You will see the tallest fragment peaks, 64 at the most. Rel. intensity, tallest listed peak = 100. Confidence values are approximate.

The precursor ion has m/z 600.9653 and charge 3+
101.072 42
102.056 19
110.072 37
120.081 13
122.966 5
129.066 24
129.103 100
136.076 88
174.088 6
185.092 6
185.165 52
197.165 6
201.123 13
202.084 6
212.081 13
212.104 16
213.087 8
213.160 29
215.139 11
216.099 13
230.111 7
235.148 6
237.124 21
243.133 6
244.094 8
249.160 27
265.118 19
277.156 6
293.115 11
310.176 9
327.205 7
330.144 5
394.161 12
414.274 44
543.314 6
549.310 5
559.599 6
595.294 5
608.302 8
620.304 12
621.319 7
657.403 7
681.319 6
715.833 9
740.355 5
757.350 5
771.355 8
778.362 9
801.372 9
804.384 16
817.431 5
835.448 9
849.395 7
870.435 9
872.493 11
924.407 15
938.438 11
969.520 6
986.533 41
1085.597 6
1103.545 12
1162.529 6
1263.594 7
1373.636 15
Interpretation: KLETVYEHSEQFYK - good
PTMs: none; Formula: C83H121N19O26; Monoisotopic mass: 1799.8730 Da; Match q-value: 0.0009; From protein: Uncharacterized EAL-domain containing protein YkuI (ykuI, O35014); Position in protein: 264-277; Species: Bacillus subtilis; Neutral mass: 1799.874 Da; Order not fixed by the main ion series: K1-E3, T4-E7, S9-F12, Y13-K14
What each peak is:
101.072 42 imm Q
102.056 19 imm E
110.072 37 imm H
120.081 13 imm F
122.966 5 ?
129.066 24 ?
129.103 100 y1-H2O
136.076 88 imm Y
174.088 6 ?
185.092 6 ?
185.165 52 ?
197.165 6 ?
201.123 13 ?
202.084 6 ?
212.081 13 ?
212.104 16 ?
213.087 8 ?
213.160 29 ?
215.139 11 ?
216.099 13 ?
230.111 7 ?
235.148 6 ?
237.124 21 ?
243.133 6 ?
244.094 8 ?
249.160 27 ?
265.118 19 ?
277.156 6 ?
293.115 11 ?
310.176 9 y2
327.205 7 ?
330.144 5 ?
394.161 12 ?
414.274 44 ?
543.314 6 ?
549.310 5 ?
559.599 6 ?
595.294 5 precursor-NH3+++
608.302 8 ?
620.304 12 ?
621.319 7 ?
657.403 7 ?
681.319 6 ?
715.833 9 y11++
740.355 5 ?
757.350 5 ?
771.355 8 y12-H2O++
778.362 9 ?
801.372 9 y6
804.384 16 ?
817.431 5 ?
835.448 9 ?
849.395 7 ?
870.435 9 ?
872.493 11 ?
924.407 15 ?
938.438 11 y7
969.520 6 ?
986.533 41 ?
1085.597 6 ?
1103.545 12 ?
1162.529 6 ?
1263.594 7 ?
1373.636 15 ?

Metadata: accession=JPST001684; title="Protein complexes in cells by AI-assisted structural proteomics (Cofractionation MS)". The sample was taken from Bacillus subtilis subsp. subtilis str. 168. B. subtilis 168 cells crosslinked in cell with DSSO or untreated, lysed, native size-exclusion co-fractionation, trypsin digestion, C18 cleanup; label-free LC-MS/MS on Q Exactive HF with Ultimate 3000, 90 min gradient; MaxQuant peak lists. The sample: strain: 168. The peptides come from proteins digested with trypsin.